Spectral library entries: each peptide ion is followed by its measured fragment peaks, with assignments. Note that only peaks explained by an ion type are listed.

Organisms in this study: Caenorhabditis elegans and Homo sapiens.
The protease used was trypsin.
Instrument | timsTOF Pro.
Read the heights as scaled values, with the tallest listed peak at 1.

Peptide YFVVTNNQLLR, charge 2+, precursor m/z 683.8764
283.145 0.29 a2
311.139 0.24 b2
384.255 0.01 y3-NH3
401.287 0.01 y3
410.207 0.30 b3
470.762 0.02 y8-NH3++
479.276 0.01 y8++
509.276 0.07 b4
529.337 0.03 y4
643.394 0.13 y5
674.877 0.04 parent-H2O++
675.360 0.07 parent-NH3++
724.364 0.02 b6
740.394 0.04 y6-NH3
757.428 0.21 y6
840.471 0.02 y7-H2O
841.446 0.06 y7-NH3
858.476 1.00 y7
957.546 0.64 y8
1056.613 0.68 y9
1366.746 0.24 parent
Assignment confidence: almost certain

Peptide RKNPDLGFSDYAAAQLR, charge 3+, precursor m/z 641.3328
362.715 0.04 b6++
391.220 0.05 b7++
487.299 0.11 y4
558.331 0.14 y5
565.777 0.04 b10++
629.371 0.20 y6
718.355 0.10 b13++
907.469 0.07 y8
910.486 0.08 b8-H2O
928.507 0.05 b8
994.483 0.09 y9
1293.609 0.04 b11
1747.868 0.06 b16
1921.979 1.00 parent
Assignment confidence: almost certain

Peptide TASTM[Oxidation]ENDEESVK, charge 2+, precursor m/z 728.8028
462.257 0.01 y4
591.298 0.03 y5
599.250 0.04 y10++
688.309 0.01 y6-H2O
949.407 0.06 y8
1096.438 0.06 y9
1284.523 0.21 y11
1456.610 1.00 parent
Assignment confidence: almost certain

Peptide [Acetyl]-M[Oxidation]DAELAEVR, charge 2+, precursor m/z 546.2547
274.187 0.04 y2
287.069 0.02 b2-H2O
305.081 0.26 b2
312.120 0.03 b3-CH4SO
316.115 0.02 int DAE
358.107 0.01 b3-H2O
376.116 0.08 b3
403.229 0.05 y3
441.161 0.02 b4-CH4SO
443.210 0.01 int ELAE
474.267 0.24 y4
477.163 0.01 a4
487.145 0.02 b4-H2O
505.155 0.04 b4
514.254 0.10 parent-CH4SO++
587.350 0.35 y5
698.381 0.03 y6-H2O
716.392 0.67 y6
769.418 0.02 y7-H2O
787.427 0.31 y7
902.454 1.00 y8
Assignment confidence: almost certain